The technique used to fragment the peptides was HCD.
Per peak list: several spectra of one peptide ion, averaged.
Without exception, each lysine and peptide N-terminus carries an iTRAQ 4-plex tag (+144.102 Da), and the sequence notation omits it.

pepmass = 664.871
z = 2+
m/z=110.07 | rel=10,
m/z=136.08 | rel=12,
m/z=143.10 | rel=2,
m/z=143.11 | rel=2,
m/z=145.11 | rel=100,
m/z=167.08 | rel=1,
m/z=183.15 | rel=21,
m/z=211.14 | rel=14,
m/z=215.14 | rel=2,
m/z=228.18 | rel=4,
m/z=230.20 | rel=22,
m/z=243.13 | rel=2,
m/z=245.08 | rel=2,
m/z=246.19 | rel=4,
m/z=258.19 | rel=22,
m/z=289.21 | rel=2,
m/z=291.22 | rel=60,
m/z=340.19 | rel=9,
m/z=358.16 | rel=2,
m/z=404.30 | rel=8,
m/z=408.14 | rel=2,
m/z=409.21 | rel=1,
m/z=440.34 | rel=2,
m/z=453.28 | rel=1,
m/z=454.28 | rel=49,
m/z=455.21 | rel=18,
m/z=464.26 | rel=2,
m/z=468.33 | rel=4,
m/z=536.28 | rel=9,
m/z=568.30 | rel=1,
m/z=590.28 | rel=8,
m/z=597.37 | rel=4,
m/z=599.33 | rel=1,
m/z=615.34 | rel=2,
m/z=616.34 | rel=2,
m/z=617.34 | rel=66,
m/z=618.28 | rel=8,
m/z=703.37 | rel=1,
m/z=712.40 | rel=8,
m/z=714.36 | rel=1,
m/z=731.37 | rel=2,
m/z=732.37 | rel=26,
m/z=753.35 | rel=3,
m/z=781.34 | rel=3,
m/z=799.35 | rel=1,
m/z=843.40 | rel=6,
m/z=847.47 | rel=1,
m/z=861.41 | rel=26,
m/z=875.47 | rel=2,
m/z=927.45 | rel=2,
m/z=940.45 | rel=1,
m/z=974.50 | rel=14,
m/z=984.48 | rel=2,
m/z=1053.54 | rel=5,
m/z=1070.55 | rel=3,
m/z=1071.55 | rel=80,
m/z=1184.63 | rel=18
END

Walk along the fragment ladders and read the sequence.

The precursor ion (m/z 664.871, charge 2+) has a neutral mass of 1327.727 Da.

y series, reading in from the C-terminus, initial value water plus a proton (19.018):
y1 291.22: +272.20 = K(+144.10)
y2 454.28: +163.06 = Y
y3 617.34: +163.06 = Y
y4 732.37: +115.03 = D
y5 861.41: +129.04 = E
y6 974.50: +113.09 = L/I
y7 1071.55: +97.05 = P
From the end of the y ladder to the whole peptide (MH+): 257.18 = L/I with the terminal +144.10

b-ion ladder, read starting at the N-terminus, from a single proton (1.007):
b1 258.19: +257.18 = L/I with the terminal +144.10
b3 468.33: +210.14 = tentatively L/I + P, order unknown
b4 597.37: +129.04 = E
b5 712.40: +115.03 = D
b6 875.47: +163.07 = Y
Last b -> MH+ - H2O (whole peptide): 435.25 = tentatively K(+144.10) + Y, order unknown

The peptide assignment is LPLEDYYK, for which the calculated mass is 1327.727 Da. Telling L from I takes more than these masses.

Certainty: 0.99
Explained peaks: Y immonium 136.08, tag ion 145.11, PL-28 internal 183.15, PL internal 211.14, LE-28 internal 215.14, a1 230.20, LE internal 243.13, ED internal 245.08, b1 258.19, y1 291.22, PLE internal 340.19, LED internal 358.16, EDY internal 408.14, a3 440.34, y2 454.28, PLED internal 455.21, b3 468.33, y7^2+ 536.28, b4 597.37, y3-18 599.33, y3 617.34, PLEDY internal 618.28, b5 712.40, y4-18 714.36, y4 732.37, PLEDYY internal 781.34, y5-18 843.40, a6 847.47, y5 861.41, b6 875.47, y6 974.50, y7-18 1053.54, y7 1071.55